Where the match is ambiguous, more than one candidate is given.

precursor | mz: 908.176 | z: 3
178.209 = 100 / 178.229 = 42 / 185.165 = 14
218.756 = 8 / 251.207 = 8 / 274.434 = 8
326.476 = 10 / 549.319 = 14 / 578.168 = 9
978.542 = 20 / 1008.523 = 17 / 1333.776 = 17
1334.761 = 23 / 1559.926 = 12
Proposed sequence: IVDGPDPENIILILK(gg)TQSILFNR
Assignment confidence: 0.60
Alternative assignments: something else [0.40]
Identified fragments:
mz,ion
549.319,y4
978.542,y8
1333.776,y10
1559.926,y12
185.165,a2

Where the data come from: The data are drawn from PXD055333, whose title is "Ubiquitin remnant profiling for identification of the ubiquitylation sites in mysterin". This sample is of Homo sapiens origin. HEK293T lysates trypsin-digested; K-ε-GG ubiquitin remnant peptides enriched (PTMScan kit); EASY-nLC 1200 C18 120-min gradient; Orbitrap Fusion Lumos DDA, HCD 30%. Experimental condition: strain: HEK293T; material: cells; genotype: mysterin wild type overexpression; extract: K-ε-GG ubiquitin remnant peptide enrichment. The protein sample was treated with trypsin for digestion. Recorded with HCD fragmentation (instrument: Orbitrap Fusion Lumos).